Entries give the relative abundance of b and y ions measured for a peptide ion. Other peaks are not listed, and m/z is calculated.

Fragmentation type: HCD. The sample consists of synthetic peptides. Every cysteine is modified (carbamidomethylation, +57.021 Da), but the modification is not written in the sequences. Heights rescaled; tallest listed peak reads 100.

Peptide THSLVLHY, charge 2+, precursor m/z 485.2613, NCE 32
Masse 182.081 Int. 27 y1+
Masse 239.114 Int. 100 b2+
Masse 319.140 Int. 85 y2+
Masse 326.146 Int. 16 b3+
Masse 394.724 Int. 14 b7++
Masse 432.224 Int. 20 y3+
Masse 434.737 Int. 36 y7++
Masse 439.230 Int. 12 b4+
Masse 531.293 Int. 9 y4+
Masse 538.298 Int. 31 b5+
Masse 644.377 Int. 12 y5+
Masse 651.382 Int. 29 b6+
Masse 731.409 Int. 57 y6+

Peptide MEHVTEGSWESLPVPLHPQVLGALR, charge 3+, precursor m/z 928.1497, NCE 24
Masse 398.149 Int. 43 b3+
Masse 497.218 Int. 57 b4+
Masse 600.864 Int. 71 y11++
Masse 698.925 Int. 57 y13++
Masse 727.308 Int. 29 b6+
Masse 798.983 Int. 14 y15++
Masse 853.525 Int. 57 y8+
Masse 863.504 Int. 14 y16++
Masse 956.544 Int. 14 y17++
Masse 965.462 Int. 29 b17++
Masse 1028.571 Int. 57 y19++
Masse 1093.092 Int. 29 y20++
Masse 1143.616 Int. 100 y21++
Masse 1193.150 Int. 29 y22++
Masse 1200.721 Int. 43 y11+
Masse 1386.599 Int. 14 b12+
Masse 1396.842 Int. 29 y13+

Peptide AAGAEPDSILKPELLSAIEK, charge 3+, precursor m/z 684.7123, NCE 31
Masse 143.081 Int. 33 b2+
Masse 147.113 Int. 11 y1+
Masse 200.103 Int. 38 b3+
Masse 271.140 Int. 17 b4+
Masse 276.155 Int. 11 y2+
Masse 389.239 Int. 6 y3+
Masse 400.183 Int. 9 b5+
Masse 460.277 Int. 5 y4+
Masse 500.290 Int. 7 y9++
Masse 527.282 Int. 3 b11++
Masse 547.309 Int. 10 y5+
Masse 564.337 Int. 5 y10++
Masse 620.879 Int. 3 y11++
Masse 660.393 Int. 4 y6+
Masse 677.421 Int. 2 y12++
Masse 720.937 Int. 15 y13++
Masse 753.414 Int. 2 b15++
Masse 773.477 Int. 5 y7+
Masse 778.451 Int. 6 y14++
Masse 826.977 Int. 100 y15++
Masse 891.498 Int. 16 y16++
Masse 902.519 Int. 3 y8+
Masse 927.017 Int. 10 y17++
Masse 955.528 Int. 44 y18++
Masse 991.046 Int. 5 y19++
Masse 999.572 Int. 62 y9+
Masse 1127.667 Int. 14 y10+
Masse 1240.751 Int. 13 y11+
Masse 1652.947 Int. 2 y15+

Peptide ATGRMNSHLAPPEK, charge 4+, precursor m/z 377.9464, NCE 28
Masse 147.113 Int. 32 y1+
Masse 173.092 Int. 13 b2+
Masse 235.634 Int. 9 y4++
Masse 276.155 Int. 8 y2+
Masse 285.801 Int. 2 b8+++
Masse 323.496 Int. 3 b9+++
Masse 327.695 Int. 1 y6++
Masse 373.208 Int. 31 y3+
Masse 396.224 Int. 5 y7++
Masse 428.198 Int. 17 b8++
Masse 439.740 Int. 1 y8++
Masse 446.231 Int. 60 y12+++
Masse 470.261 Int. 100 y4+
Masse 479.914 Int. 95 y13+++
Masse 484.740 Int. 52 b9++
Masse 520.259 Int. 13 b10++
Masse 541.298 Int. 38 y5+
Masse 568.785 Int. 2 b11++
Masse 631.298 Int. 2 b6+
Masse 654.382 Int. 19 y6+
Masse 718.330 Int. 5 b7+
Masse 855.389 Int. 2 b8+
Masse 968.473 Int. 23 b9+

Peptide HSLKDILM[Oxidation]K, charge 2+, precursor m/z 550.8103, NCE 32
Masse 147.113 Int. 35 y1+
Masse 225.098 Int. 100 b2+
Masse 294.148 Int. 64 y2+
Masse 338.182 Int. 15 b3+
Masse 347.698 Int. 4 b6++
Masse 382.223 Int. 3 y6++
Masse 404.240 Int. 5 b7++
Masse 407.232 Int. 24 y3+
Masse 466.277 Int. 9 b4+
Masse 477.758 Int. 14 b8++
Masse 482.281 Int. 26 y8++
Masse 520.316 Int. 28 y4+
Masse 581.304 Int. 24 b5+
Masse 635.343 Int. 18 y5+
Masse 694.388 Int. 27 b6+
Masse 763.438 Int. 20 y6+
Masse 807.472 Int. 42 b7+
Masse 876.522 Int. 38 y7+
Masse 954.508 Int. 11 b8+
Masse 963.554 Int. 50 y8+

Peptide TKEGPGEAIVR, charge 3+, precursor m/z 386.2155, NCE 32
Masse 175.119 Int. 85 y1+
Masse 229.658 Int. 2 y4++
Masse 230.150 Int. 9 b2+
Masse 274.187 Int. 68 y2+
Masse 285.648 Int. 2 b6++
Masse 359.193 Int. 4 b3+
Masse 371.216 Int. 6 y7++
Masse 387.271 Int. 67 y3+
Masse 416.214 Int. 13 b4+
Masse 458.309 Int. 100 y4+
Masse 528.296 Int. 6 y10++
Masse 587.351 Int. 23 y5+
Masse 644.373 Int. 33 y6+
Masse 699.331 Int. 7 b7+
Masse 741.425 Int. 4 y7+
Masse 770.368 Int. 3 b8+
Masse 798.447 Int. 9 y8+
Masse 927.489 Int. 4 y9+

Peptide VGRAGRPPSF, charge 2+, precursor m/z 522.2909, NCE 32
Masse 157.097 Int. 9 b2+
Masse 166.086 Int. 15 y1+
Masse 253.118 Int. 2 y2+
Masse 299.183 Int. 8 b6++
Masse 313.198 Int. 28 b3+
Masse 347.709 Int. 3 b7++
Masse 350.171 Int. 17 y3+
Masse 384.235 Int. 4 b4+
Masse 396.235 Int. 5 b8++
Masse 439.751 Int. 22 b9++
Masse 441.257 Int. 2 b5+
Masse 444.246 Int. 10 y8++
Masse 447.224 Int. 100 y4+
Masse 472.757 Int. 11 y9++
Masse 597.358 Int. 26 b6+
Masse 603.325 Int. 4 y5+
Masse 660.346 Int. 29 y6+
Masse 731.383 Int. 70 y7+

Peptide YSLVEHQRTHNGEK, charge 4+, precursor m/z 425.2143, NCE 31
Masse 147.113 Int. 17 y1+
Masse 224.114 Int. 3 y4++
Masse 229.114 Int. 5 y6+++
Masse 251.103 Int. 8 b2+
Masse 276.155 Int. 1 y2+
Masse 333.177 Int. 7 y3+
Masse 369.520 Int. 6 y9+++
Masse 372.193 Int. 2 b9+++
Masse 412.534 Int. 4 y10+++
Masse 421.217 Int. 6 y7++
Masse 445.557 Int. 29 y11+++
Masse 447.220 Int. 9 y4+
Masse 483.252 Int. 19 y12+++
Masse 485.247 Int. 16 y8++
Masse 507.262 Int. 2 b8++
Masse 512.262 Int. 25 y13+++
Masse 553.776 Int. 44 y9++
Masse 584.279 Int. 3 y5+
Masse 618.297 Int. 70 y10++
Masse 667.832 Int. 100 y11++
Masse 685.326 Int. 3 y6+
Masse 724.374 Int. 3 y12++
Masse 841.427 Int. 4 y7+
Masse 969.486 Int. 3 y8+

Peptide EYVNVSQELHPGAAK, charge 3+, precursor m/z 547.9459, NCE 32
Masse 147.113 Int. 18 y1+
Masse 218.150 Int. 9 y2+
Masse 289.187 Int. 4 y3+
Masse 290.664 Int. 4 y6++
Masse 293.113 Int. 34 b2+
Masse 346.208 Int. 8 y4+
Masse 347.206 Int. 3 y7++
Masse 392.182 Int. 5 b3+
Masse 411.727 Int. 3 y8++
Masse 443.261 Int. 93 y5+
Masse 475.756 Int. 13 y9++
Masse 519.272 Int. 100 y10++
Masse 568.807 Int. 35 y11++
Masse 580.320 Int. 29 y6+
Masse 605.293 Int. 2 b5+
Masse 625.828 Int. 35 y12++
Masse 675.362 Int. 15 y13++
Masse 693.404 Int. 26 y7+
Masse 820.384 Int. 5 b7+
Masse 822.447 Int. 36 y8+
Masse 950.505 Int. 13 y9+
Masse 1037.537 Int. 54 y10+
Masse 1136.606 Int. 5 y11+
Masse 1250.649 Int. 2 y12+

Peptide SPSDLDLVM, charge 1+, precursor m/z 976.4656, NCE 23
Masse 387.151 Int. 5 b4+
Masse 500.235 Int. 11 b5+
Masse 615.262 Int. 26 b6+
Masse 728.346 Int. 55 b7+
Masse 827.415 Int. 100 b8+
Masse 889.434 Int. 1 y8+

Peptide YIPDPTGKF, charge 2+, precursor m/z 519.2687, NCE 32
Masse 166.086 Int. 3 y1+
Masse 275.155 Int. 6 y5++
Masse 277.155 Int. 12 b2+
Masse 294.181 Int. 3 y2+
Masse 351.203 Int. 9 y3+
Masse 381.195 Int. 35 y7++
Masse 452.250 Int. 5 y4+
Masse 549.303 Int. 100 y5+
Masse 664.330 Int. 11 y6+
Masse 744.356 Int. 2 b7+
Masse 761.383 Int. 86 y7+

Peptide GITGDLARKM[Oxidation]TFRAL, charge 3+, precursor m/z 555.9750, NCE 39
Masse 132.102 Int. 11 y1+
Masse 171.113 Int. 100 b2+
Masse 203.139 Int. 7 y2+
Masse 272.160 Int. 11 b3+
Masse 359.240 Int. 7 y3+
Masse 506.309 Int. 41 y4+
Masse 519.797 Int. 7 y8++
Masse 555.316 Int. 44 y9++
Masse 607.356 Int. 30 y5+
Masse 611.858 Int. 63 y10++
Masse 669.372 Int. 33 y11++
Masse 697.882 Int. 78 y12++
Masse 748.406 Int. 85 y13++
Masse 754.392 Int. 7 y6+
Masse 882.487 Int. 7 y7+

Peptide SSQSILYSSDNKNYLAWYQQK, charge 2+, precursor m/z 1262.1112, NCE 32
Masse 147.113 Int. 6 y1+
Masse 275.171 Int. 36 y2+
Masse 303.130 Int. 19 b3+
Masse 390.162 Int. 68 b4+
Masse 403.230 Int. 40 y3+
Masse 503.246 Int. 33 b5+
Masse 566.293 Int. 100 y4+
Masse 616.330 Int. 34 b6+
Masse 752.373 Int. 97 y5+
Masse 779.393 Int. 16 b7+
Masse 794.368 Int. 10 b14++
Masse 823.410 Int. 81 y6+
Masse 872.918 Int. 12 y14++
Masse 886.429 Int. 7 b16++
Masse 936.494 Int. 35 y7+
Masse 954.450 Int. 22 y15++
Masse 1010.992 Int. 39 y16++
Masse 1067.534 Int. 23 y17++
Masse 1068.484 Int. 10 b10+
Masse 1099.557 Int. 31 y8+
Masse 1111.050 Int. 27 y18++
Masse 1175.079 Int. 9 y19++
Masse 1182.527 Int. 6 b11+
Masse 1213.600 Int. 42 y9+
Masse 1341.695 Int. 18 y10+
Masse 1424.665 Int. 10 b13+
Masse 1455.738 Int. 36 y11+
Masse 1570.765 Int. 17 y12+
Masse 1587.729 Int. 19 b14+
Masse 1657.797 Int. 35 y13+
Masse 1700.813 Int. 17 b15+
Masse 1744.829 Int. 70 y14+
Masse 1771.850 Int. 21 b16+
Masse 1907.892 Int. 52 y15+
Masse 1957.929 Int. 7 b17+

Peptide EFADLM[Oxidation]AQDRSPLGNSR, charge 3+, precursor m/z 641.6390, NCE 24
Masse 277.118 Int. 15 b2+
Masse 322.180 Int. 11 y6++
Masse 348.155 Int. 3 b3+
Masse 365.696 Int. 1 y7++
Masse 433.215 Int. 9 y4+
Masse 443.746 Int. 9 y8++
Masse 463.182 Int. 2 b4+
Masse 501.260 Int. 20 y9++
Masse 546.299 Int. 5 y5+
Masse 565.289 Int. 26 y10++
Masse 576.266 Int. 2 b5+
Masse 600.808 Int. 90 y11++
Masse 643.352 Int. 21 y6+
Masse 674.325 Int. 100 y12++
Masse 730.384 Int. 4 y7+
Masse 730.867 Int. 52 y13++
Masse 788.381 Int. 62 y14++
Masse 823.899 Int. 78 y15++
Masse 897.434 Int. 2 y16++